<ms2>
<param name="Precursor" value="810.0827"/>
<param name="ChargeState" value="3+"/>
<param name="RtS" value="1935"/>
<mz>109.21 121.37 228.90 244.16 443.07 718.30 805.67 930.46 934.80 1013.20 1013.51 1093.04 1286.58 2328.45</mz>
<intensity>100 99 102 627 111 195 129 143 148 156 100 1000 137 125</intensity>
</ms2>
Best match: ERYPGDLVLVDLDAEERVDPK, 60%
Peak annotations: y2 244.16; b8 930.46; b19++ 1093.04

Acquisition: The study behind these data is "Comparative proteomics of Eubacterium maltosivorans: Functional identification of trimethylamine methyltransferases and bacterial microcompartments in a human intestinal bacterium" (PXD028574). Sample from Eubacterium maltosivorans. Eubacterium maltosivorans, a human gut bacterium, was grown on different quaternary amines (carnitine, choline, betaine) and a further condition to identify proteins such as trimethylamine methyltransferases and bacterial microcompartment proteins involved in their degradation. Each condition was done in two biological replicates and analysed by shotgun proteomics. Experimental condition: material: cells; medium: basal medium with 2.5 g/L peptone and 2.5 g/L yeast extract; time: late exponential phase. The proteins were cleaved with trypsin. Peptides were fragmented with HCD and the spectra were recorded on Orbitrap Exploris 480.